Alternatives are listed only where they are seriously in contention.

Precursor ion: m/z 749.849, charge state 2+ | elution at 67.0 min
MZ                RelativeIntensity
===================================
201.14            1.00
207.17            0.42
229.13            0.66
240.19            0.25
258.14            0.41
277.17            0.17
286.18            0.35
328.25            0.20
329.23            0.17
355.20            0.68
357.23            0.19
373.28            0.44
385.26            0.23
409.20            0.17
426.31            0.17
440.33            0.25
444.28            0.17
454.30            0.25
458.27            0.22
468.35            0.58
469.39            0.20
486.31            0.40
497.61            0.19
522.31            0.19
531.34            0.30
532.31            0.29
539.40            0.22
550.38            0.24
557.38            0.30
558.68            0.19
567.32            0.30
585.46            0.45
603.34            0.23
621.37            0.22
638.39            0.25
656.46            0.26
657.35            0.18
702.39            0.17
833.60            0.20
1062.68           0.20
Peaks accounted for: y(2) +TS = 207.17; y(6) = 567.32; b(2) +DL = 229.13; b(3) +G = 286.18; b(4) +S = 373.28; b(5) +L = 486.31; b(6) +V = 585.46; b(7) +A = 656.46; y(3)-NH3 = 277.17; b(4)-H2O = 355.20; b(5)-H2O = 468.35; b(7)-H2O = 638.39; a(2) = 201.14; a(3) = 258.14; a(5) = 458.27; a(6) = 557.38; b(5)-H2O isotope = 469.39
Interpretation: DLGSLVAFEDGTSTS (99%)
Modified residues: none
Molecular formula: C63H99N15O27
Intensity explained: 59%
Bonds covered: 8 of 14
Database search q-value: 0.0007

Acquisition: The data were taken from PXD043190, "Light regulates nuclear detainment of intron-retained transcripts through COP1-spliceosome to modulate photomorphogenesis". In terms of species, the sample is from Arabidopsis thaliana. Sample conditions: genotype: DCS4 overexpression (Flag tag); treatment: immunoprecipitation bait DCS4 (Flag tag). Digestion: trypsin. Fragmentation was carried out by HCD, with Orbitrap Fusion as the instrument. Low-resolution MS/MS; allow 0.5 m/z on fragment masses.